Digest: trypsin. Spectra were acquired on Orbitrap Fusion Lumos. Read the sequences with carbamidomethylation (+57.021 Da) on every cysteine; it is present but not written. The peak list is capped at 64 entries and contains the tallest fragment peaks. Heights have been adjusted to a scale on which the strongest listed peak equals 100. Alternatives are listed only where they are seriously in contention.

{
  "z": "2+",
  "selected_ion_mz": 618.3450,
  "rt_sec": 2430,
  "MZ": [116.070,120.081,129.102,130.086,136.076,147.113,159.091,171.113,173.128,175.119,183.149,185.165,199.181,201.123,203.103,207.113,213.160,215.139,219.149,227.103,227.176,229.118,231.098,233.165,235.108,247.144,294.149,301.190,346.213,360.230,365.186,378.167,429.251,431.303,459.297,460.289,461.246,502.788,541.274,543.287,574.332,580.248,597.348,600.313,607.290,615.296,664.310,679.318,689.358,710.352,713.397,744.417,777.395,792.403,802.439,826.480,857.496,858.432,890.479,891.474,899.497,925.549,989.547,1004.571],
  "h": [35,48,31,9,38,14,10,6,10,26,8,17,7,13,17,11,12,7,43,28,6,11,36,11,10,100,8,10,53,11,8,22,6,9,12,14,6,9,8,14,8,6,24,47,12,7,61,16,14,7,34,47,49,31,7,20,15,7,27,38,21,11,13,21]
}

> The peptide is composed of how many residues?
13 residues long.

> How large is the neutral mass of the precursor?
Result 1234.675 Da; calc: (m/z − 1.00728) × 2.

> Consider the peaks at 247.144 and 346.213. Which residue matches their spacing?
The two peaks differ by 99.069; this matches valine (V), residue mass 99.068.

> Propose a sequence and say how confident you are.
VFVIIGGGGAAM[+15.9949]K
Confidence: firm

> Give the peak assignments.
| m/z | ion |
|---|---|
| 247.144 | b2 |
| 664.310 | y8 |
| 346.213 | b3 |
| 777.395 | y9 |
| 120.081 | Imm-F |
| 600.313 | y8-CH4SO |
| 219.149 | a2 |
| 713.397 | y9-CH4SO |
| 129.102 | y1-H2O |
| 890.479 | y10 |
| 826.480 | y10-CH4SO |
| 147.113 | y1 |
| 543.287 | y7-CH4SO |
| 989.547 | y11 |
| 459.297 | b4 |
| 607.290 | y7 |
| 925.549 | y11-CH4SO |
| 360.230 | int FVI |
| 301.190 | y3-CH4SO |
| 431.303 | a4 |
| 130.086 | y1-NH3 |
| 294.149 | y2 |
| 365.186 | y3 |

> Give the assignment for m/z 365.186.
What appears at m/z 365.186 is y3, namely the last 3 residues (AMK), charge 1+.

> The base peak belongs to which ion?
At m/z 247.144: b2, corresponding to the first 2 residues (VF), charge 1+.

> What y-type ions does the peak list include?
y1, y2, y3, y7, y8, y9, y10 and y11.